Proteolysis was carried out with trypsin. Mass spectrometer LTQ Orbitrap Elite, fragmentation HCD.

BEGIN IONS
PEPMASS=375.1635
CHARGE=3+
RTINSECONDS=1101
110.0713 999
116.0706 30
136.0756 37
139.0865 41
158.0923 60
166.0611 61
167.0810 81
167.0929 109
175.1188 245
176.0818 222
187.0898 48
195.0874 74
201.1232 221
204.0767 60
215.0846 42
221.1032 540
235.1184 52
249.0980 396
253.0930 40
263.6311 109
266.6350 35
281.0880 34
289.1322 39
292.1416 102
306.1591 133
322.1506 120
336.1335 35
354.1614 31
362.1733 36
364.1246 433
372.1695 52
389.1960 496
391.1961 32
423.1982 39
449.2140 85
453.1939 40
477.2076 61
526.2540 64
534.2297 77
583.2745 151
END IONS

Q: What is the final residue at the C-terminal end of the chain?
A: Arginine, i.e. R.

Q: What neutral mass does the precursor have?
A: It comes to 1122.469 Da, via (m/z − 1.00728) × 3.

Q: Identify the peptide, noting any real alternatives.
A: [Gln->pyro-Glu]-QHDLGHM[Oxidation]MR
Confidence: probable
Close rivals: nothing close

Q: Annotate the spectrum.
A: 110.0713: imm. H | 158.0923: y1-17 | 167.0929: internal GH-28 | 175.1188: y1 | 195.0874: internal GH | 221.1032: a2 | 249.0980: b2 | 253.0930: internal HD | 289.1322: y2-17 | 306.1591: y2 | 336.1335: a3 | 364.1246: b3 | 372.1695: y6-17(2+) | 389.1960: y3-64 | 423.1982: internal HDLG | 449.2140: a4 | 453.1939: y3 | 477.2076: b4 | 526.2540: y4-64 | 534.2297: b5 | 583.2745: y5-64